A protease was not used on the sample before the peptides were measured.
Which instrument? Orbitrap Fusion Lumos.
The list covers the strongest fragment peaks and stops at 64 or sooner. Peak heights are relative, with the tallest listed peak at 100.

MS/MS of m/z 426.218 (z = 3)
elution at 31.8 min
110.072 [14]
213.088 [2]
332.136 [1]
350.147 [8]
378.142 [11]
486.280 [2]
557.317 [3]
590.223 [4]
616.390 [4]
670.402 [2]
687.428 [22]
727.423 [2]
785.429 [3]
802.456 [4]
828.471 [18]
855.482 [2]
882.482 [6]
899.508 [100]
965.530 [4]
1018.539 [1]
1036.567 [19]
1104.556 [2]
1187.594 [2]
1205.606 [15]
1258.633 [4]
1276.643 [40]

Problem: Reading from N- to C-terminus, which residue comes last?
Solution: A (alanine).

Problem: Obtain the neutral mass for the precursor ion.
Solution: That works out to 1275.632 Da: (m/z − 1.00728) × 3.

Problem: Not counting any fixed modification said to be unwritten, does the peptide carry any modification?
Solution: Yes. To be listed: cyclisation to pyroglutamate on the N-terminus.

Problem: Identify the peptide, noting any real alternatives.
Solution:
* (-17.03)-QEHPDLARRTA | high, 99%

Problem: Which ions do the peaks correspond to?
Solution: 110.072 (H immonium), 213.088 (a2), 350.147 (a3), 378.142 (b3), 486.280 (y4-NH3), 557.317 (y5-NH3), 590.223 (b5), 670.402 (y6-NH3), 687.428 (y6), 785.429 (y7-NH3), 802.456 (y7), 882.482 (y8-NH3), 899.508 (y8), 1036.567 (y9), 1187.594 (b10), 1276.643 (parent)

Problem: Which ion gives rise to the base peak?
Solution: It is y8 at m/z 899.508: the last 8 residues (PDLARRTA), charge 1+.